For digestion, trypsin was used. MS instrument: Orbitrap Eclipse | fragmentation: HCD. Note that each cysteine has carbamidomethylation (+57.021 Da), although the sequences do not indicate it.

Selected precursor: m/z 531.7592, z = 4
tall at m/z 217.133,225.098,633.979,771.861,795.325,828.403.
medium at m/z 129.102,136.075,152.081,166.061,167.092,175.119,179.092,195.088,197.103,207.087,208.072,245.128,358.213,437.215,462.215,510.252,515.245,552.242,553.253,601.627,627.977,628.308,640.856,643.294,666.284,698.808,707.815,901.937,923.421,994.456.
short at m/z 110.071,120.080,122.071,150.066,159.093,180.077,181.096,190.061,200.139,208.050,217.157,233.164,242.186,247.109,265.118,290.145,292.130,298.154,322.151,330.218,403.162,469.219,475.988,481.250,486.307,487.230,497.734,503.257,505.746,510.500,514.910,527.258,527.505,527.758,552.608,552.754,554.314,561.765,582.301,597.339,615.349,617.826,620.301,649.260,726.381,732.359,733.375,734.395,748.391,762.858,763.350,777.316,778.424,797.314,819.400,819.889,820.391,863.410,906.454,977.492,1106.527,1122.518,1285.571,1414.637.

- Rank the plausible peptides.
  SHPFIKEYQAKENDFDR, almost certain

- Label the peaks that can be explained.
  b2+: 225.098
y15+++: 633.979
y13++: 828.403
y12++: 771.861
y6+: 795.325
internal-PF-CO: 217.133
internal-PF: 245.128
a2+: 197.103
y3+: 437.215
y14++: 901.937
y1+: 175.119
y5+: 666.284
y10++: 643.294
y11++: 707.815
y8+: 994.456
y9-NH3++: 553.253
y7+: 923.421
internal-PFI: 358.213
y14+++: 601.627
y4+: 552.242
immonium Y: 136.075
y12+++ iso1: 515.245
b2-H2O+: 207.087
y7++: 462.215
y11-H2O++: 698.808
b4+: 469.219
y12-NH3++: 763.350
y8++: 497.734
precursor-NH3++++ iso1: 527.758
immonium H: 110.071
internal-PFIKE: 615.349
precursor-NH3++++: 527.505
y9-H2O++: 552.754
y13-NH3++ iso1: 820.391
b5+: 582.301
y12+++: 514.910
y9+: 1122.518
y9++: 561.765
y10+: 1285.571
y6-H2O+: 777.316
internal-IK: 242.186
immonium F: 120.080
internal-PFIK: 486.307
internal-YQ: 292.130
y2+: 290.145
y13-NH3++: 819.889
internal-AK: 200.139
y12-H2O++: 762.858
y5-NH3+: 649.260
y11+: 1414.637
y13-H2O++: 819.400
y13+++: 552.608
precursor-H2O++++: 527.258
b3+: 322.151

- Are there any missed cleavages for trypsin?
  The sequence shows 2: after K6 and K11.

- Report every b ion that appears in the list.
  b2, b3, b4 and b5.

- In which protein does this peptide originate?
  Coatomer subunit epsilon (COPE, O14579), residues 283 to 299.

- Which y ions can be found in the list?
  y1, y2, y3, y4, y5, y6, y7, y8, y9, y10, y11, y12, y13, y14 and y15.